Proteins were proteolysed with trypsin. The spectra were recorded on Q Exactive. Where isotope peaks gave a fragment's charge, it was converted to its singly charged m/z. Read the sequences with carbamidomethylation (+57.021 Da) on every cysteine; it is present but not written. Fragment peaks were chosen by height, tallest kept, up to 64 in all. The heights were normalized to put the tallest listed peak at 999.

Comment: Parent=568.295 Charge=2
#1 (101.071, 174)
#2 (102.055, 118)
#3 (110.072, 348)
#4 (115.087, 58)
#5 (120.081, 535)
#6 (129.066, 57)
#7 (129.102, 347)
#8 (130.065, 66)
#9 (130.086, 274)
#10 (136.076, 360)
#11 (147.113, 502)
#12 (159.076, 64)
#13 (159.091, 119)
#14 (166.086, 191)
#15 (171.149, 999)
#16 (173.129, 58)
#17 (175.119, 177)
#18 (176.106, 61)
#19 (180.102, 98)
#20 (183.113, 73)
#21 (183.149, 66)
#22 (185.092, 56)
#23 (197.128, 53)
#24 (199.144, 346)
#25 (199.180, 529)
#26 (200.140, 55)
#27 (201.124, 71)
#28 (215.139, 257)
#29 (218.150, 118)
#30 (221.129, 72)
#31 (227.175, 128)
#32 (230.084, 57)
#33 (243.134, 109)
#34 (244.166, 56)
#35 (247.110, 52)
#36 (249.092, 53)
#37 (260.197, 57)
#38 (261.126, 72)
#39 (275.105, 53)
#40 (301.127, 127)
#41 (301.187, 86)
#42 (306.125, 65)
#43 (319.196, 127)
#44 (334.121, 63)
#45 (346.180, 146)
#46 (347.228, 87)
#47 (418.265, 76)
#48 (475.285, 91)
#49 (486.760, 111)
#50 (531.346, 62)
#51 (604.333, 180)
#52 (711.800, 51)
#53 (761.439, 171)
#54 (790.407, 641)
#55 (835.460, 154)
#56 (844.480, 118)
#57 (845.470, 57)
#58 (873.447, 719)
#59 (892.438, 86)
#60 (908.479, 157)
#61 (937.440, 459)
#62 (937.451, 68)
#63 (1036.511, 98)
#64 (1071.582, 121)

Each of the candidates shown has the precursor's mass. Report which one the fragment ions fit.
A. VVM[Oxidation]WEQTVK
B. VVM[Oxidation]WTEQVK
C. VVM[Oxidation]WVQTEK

A fits best. Series b and y, matched ions: 9 for A, 7 for B and 7 for C.

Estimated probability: 0.99
Fragment annotation: y1 = 147.113 | y3 = 347.228 | y4 = 475.285 | y5 = 604.333 | y6 = 790.407 | y7 = 937.440 | y8 = 1036.511 | b2 = 199.144 | b3 = 346.180 | y1-H2O = 129.102 | y1-NH3 = 130.086 | y7-CH4SO = 873.447 | a2 = 171.149 | Q immonium = 101.071 | E immonium = 102.055 | W immonium = 159.091